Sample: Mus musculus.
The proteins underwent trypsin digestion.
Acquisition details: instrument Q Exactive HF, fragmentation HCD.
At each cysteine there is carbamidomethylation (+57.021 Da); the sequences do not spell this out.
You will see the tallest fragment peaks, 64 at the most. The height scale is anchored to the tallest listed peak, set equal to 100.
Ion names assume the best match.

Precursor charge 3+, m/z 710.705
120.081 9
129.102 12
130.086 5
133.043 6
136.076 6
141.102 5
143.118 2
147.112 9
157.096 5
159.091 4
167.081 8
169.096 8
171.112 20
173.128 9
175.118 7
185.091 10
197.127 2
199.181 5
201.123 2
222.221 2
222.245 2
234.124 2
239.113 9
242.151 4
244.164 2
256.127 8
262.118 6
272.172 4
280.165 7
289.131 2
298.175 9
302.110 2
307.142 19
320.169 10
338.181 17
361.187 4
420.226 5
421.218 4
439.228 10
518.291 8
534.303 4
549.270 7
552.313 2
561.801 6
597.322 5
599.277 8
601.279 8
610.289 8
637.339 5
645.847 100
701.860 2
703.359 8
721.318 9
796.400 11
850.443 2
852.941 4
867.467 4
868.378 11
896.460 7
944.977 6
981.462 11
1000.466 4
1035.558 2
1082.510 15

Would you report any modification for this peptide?
No, nothing to report.

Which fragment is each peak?
175.118: y1; 272.172: y2; 867.467: y8; 1035.558: y10; 518.291: y10++; 561.801: y11++; 597.322: y12++; 645.847: y13++; 703.359: y14++; 796.400: y15++; 852.941: y16++; 896.460: y17++; 944.977: y18++; 171.112: b2; 242.151: b3; 850.443: y8-NH3; 637.339: y13-NH3++; 143.118: a2; 141.102: int AP-CO; 157.096: int PS-CO; 167.081: int PS-H2O; 169.096: int AP; 185.091: int PS; 256.127: int APS; 280.165: int PSL-H2O; 298.175: int PSL; 599.277: int PSLWD; 159.091: Imm-W

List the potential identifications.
{"LGAPSLWDPASPAPTSGPRPR": 0.99}
Looks chimeric with: SLHTLFGDELCK, 2+, precursor 710.35. Ions: 147.112: y1; 201.123: b2; 307.142: y2; 338.181: b3; 420.226: y3; 439.228: b4; 549.270: y4; 552.313: b5; 721.318: y6; 868.378: y7; 981.462: y8; 1000.466: b9; 1082.510: y9